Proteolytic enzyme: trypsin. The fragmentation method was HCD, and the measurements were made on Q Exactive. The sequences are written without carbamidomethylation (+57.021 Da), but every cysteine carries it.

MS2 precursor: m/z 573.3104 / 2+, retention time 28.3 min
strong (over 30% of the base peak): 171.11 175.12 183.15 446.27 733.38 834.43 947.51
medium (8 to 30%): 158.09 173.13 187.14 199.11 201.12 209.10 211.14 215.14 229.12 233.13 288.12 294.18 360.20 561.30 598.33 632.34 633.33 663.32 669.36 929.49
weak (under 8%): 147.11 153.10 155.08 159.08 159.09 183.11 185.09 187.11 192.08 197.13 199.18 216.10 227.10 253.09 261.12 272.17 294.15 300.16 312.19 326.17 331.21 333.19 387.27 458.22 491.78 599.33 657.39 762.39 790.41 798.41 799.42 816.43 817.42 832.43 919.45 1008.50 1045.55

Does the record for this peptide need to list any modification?
Modifications to report: none.

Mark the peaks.
175.12  y1 +R
333.19  y3 +AS
446.27  y4 +L
561.30  y5 +D
632.34  y6 +A
733.38  y7 +T
834.43  y8 +T
947.51  y9 +I
199.11  b2 +TP
312.19  b3 +I
158.09  y1-NH3
816.43  y8-H2O
817.42  y8-NH3
294.18  b3-H2O
171.11  a2
159.08  internal-AS
183.15  internal-PI-CO
187.14  internal-IT-CO
197.13  internal-IT-H2O
201.12  internal-DL-CO
211.14  internal-PI
215.14  internal-IT
229.12  internal-DL
288.12  internal-TAD
300.16  internal-ADL

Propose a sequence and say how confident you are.
TPITTADLASR (firm)

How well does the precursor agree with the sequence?
Taking 573.3117 as the calculated m/z, the error equals -2.2 ppm.

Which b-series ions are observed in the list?
b2 and b3.

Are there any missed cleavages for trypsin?
Missed sites: 0.

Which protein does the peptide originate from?
Proteasome subunit alpha type (MMYC01_202932, A0A175WB08), residues 105 to 115.